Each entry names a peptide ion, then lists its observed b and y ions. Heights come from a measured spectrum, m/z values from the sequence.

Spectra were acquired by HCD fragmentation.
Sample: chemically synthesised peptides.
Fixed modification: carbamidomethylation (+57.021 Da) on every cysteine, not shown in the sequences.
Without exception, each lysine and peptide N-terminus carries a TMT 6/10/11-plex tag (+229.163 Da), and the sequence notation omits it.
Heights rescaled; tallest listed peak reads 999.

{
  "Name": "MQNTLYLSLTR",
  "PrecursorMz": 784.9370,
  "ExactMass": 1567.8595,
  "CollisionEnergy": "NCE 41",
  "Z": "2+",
  "masses": [175.119, 276.167, 361.211, 389.251, 476.283, 489.269, 589.367, 603.312, 704.360, 752.430, 817.444, 865.514, 966.562, 980.507, 1080.605, 1093.591, 1180.623, 1208.663, 1394.755],
  "heights": [999, 170, 579, 110, 90, 539, 140, 519, 969, 170, 899, 140, 100, 440, 140, 100, 30, 140, 70],
  "assignment": ["y1", "y2", "b1", "y3", "y4", "b2", "y5", "b3", "b4", "y6", "b5", "y7", "y8", "b6", "y9", "b7", "b8", "y10", "b10"]
}

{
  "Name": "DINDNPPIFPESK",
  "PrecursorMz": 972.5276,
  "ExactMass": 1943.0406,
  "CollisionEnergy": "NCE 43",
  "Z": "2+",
  "masses": [345.197, 376.276, 458.281, 463.308, 572.324, 592.350, 687.351, 689.403, 801.394, 836.472, 898.447, 949.556, 995.500, 1046.608, 1108.584, 1143.661],
  "heights": [999, 180, 200, 370, 260, 60, 919, 849, 420, 270, 120, 30, 20, 90, 20, 110],
  "assignment": ["b1", "y1", "b2", "y2", "b3", "y3", "b4", "y4", "b5", "y5", "b6", "y6", "b7", "y7", "b8", "y8"]
}

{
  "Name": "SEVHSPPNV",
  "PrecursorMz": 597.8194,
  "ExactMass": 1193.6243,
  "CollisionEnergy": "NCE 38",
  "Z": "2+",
  "masses": [232.129, 317.202, 329.182, 341.690, 385.206, 426.235, 433.732, 446.245, 513.267, 539.280, 545.313, 682.372, 769.404],
  "heights": [70, 50, 300, 190, 250, 999, 220, 400, 30, 30, 539, 539, 430],
  "assignment": ["y2", "b1", "y3", "b4²⁺", "b5²⁺", "y4", "b6²⁺", "b2", "y5", "b8²⁺", "b3", "b4", "b5"]
}

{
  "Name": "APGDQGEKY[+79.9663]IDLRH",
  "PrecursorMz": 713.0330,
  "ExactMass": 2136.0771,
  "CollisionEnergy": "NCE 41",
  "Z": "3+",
  "masses": [156.077, 301.207, 312.178, 398.260, 425.262, 455.282, 540.289, 570.308, 621.348, 698.367, 742.863, 755.389, 799.405, 841.909, 856.918, 884.431, 913.461, 918.946, 991.511],
  "heights": [340, 859, 60, 30, 999, 90, 40, 500, 120, 110, 70, 60, 30, 40, 280, 80, 60, 50, 30],
  "assignment": ["y1", "b1", "y2", "b2", "y3", "b3", "y4", "b4", "b8²⁺", "b5", "b9²⁺", "b6", "b10²⁺", "y11²⁺", "b11²⁺", "b7", "b12²⁺", "y13²⁺", "b13²⁺"]
}